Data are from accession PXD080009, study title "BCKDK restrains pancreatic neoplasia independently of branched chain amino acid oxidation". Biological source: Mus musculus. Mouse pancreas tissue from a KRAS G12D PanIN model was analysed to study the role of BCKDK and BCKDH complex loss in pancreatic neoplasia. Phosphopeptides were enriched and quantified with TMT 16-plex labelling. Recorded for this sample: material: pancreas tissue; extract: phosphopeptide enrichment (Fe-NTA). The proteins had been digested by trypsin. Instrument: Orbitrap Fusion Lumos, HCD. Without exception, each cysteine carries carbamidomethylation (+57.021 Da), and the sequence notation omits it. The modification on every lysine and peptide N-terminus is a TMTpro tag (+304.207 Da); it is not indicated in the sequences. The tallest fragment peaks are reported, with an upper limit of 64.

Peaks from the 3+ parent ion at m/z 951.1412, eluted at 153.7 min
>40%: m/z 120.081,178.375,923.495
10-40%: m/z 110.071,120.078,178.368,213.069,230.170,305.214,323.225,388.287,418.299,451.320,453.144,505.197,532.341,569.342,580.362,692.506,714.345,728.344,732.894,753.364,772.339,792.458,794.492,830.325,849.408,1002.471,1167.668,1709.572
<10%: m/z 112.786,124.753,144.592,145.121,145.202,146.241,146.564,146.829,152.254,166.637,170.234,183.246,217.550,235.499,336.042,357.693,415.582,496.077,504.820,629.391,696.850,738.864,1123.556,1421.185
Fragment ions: {"y1": 451.320, "y2": 580.362, "y4": 794.492, "y7": 1167.668, "b1": 418.299, "b2": 532.341, "b3": 629.391, "b4": 792.458, "b5": 923.495, "immonium H": 110.071, "tag ion": 305.214}
Assignment: INPYMSS[Phospho]PCHIEMILTEK
Est. probability: 0.90
Not ruled out: INPYMS[Phospho]SPCHIEMILTEK [0.10]
Mods: phosphorylation on S7
Molecular formula: C110[13C]14H202N25[15N]4O38PS3
Precursor mass error: +0.0 ppm
Explained intensity: 32%
Bonds covered: 9 of 17
Neutral mass: 2850.402 Da